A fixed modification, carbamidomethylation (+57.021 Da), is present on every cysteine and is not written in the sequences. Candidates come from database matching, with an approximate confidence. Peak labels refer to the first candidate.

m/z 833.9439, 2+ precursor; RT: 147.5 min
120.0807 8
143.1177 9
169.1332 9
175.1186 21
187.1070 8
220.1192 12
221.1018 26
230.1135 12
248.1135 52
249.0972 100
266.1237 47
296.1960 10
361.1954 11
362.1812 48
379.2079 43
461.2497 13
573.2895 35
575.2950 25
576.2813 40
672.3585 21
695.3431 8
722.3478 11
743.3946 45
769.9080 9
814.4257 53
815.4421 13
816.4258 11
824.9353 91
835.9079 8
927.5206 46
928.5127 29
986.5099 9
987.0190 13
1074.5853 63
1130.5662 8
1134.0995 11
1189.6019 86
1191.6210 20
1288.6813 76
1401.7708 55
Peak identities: imm F at 120.0807, y1 at 175.1186, b2-H2O at 248.1135, b2-NH3 at 249.0972, b2 at 266.1237, b3-H2O at 361.1954, b3-NH3 at 362.1812, b3 at 379.2079, b4-NH3 at 461.2497, y5 at 573.2895, b5-H2O at 575.2950, b5-NH3 at 576.2813, y6 at 672.3585, y7 at 743.3946, y14^2 at 769.9080, y8 at 814.4257, p-H2O^2 at 824.9353, y9 at 927.5206, y10 at 1074.5853, y11 at 1189.6019, b12-NH3 at 1191.6210, y12 at 1288.6813, y13 at 1401.7708
Match: QHLVDFLAAVGGHFR (99%)
PTMs: none; Elemental formula: C77H115N23O19; Mass error: -0.4 ppm; Intensity explained: 83%; Bonds covered: 11 of 14; Protein match: Tyrosine--tRNA ligase, mitochondrial (YARS2, Q9Y2Z4); Protein positions: 180-194; Precursor neutral mass: 1665.873 Da; Residues the ladder does not order: G11-F14

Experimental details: Source species: Homo sapiens. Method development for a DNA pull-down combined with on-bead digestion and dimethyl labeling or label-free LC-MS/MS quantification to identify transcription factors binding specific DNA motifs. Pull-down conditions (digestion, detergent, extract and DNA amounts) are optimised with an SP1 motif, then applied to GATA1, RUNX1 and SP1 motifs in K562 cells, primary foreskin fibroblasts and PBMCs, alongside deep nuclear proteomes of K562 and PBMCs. Sample conditions: strain: K562; treatment: none (nuclear proteome); extract: nuclear extract, FASP digest; method: label-free, SAX fractionation; fraction: SAX pH 4. Cleaved with trypsin. These are HCD spectra.